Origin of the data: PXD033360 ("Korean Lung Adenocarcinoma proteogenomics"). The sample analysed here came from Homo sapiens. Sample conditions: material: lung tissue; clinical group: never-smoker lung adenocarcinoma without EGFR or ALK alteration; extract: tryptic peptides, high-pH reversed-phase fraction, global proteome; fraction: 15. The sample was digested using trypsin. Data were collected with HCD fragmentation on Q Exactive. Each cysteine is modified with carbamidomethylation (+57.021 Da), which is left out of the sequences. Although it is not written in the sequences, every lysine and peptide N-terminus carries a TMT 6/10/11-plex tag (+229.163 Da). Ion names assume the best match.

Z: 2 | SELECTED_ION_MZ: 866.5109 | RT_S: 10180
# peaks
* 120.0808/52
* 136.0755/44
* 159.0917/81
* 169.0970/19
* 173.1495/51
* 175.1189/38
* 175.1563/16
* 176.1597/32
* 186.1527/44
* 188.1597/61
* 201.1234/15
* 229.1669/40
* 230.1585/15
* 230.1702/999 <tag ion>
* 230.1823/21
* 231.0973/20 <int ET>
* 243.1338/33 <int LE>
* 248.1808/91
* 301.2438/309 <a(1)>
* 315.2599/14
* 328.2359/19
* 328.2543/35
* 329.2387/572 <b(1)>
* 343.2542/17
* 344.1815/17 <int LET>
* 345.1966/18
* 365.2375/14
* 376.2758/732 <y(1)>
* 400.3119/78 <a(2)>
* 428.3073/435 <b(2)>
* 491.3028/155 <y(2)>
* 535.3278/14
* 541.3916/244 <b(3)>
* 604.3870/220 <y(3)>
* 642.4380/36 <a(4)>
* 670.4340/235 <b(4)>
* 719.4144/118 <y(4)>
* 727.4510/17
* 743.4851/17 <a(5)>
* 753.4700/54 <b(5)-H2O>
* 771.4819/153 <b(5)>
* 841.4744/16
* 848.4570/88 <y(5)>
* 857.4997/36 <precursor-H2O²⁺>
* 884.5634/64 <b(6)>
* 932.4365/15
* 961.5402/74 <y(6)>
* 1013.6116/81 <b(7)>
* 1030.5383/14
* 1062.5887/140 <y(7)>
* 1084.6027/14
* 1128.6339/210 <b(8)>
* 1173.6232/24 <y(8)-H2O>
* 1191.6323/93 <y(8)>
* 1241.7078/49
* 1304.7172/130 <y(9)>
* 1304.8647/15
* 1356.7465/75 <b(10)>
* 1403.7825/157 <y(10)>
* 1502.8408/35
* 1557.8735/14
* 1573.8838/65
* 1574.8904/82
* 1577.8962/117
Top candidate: VVLETLEDIDK
Estimated probability: 99%
Competing matches: none found
Modifications: only the fixed ones; Chemical formula: C72[13C]8H136N14[15N]2O25; Precursor error: +0.0 ppm; Explained intensity: 82%; Protein: Reticulocalbin-1 (RCN1, Q15293); Neutral mass: 1731.007 Da; Peptide ends: one end was not made by the enzyme; Residues the ladder does not order: none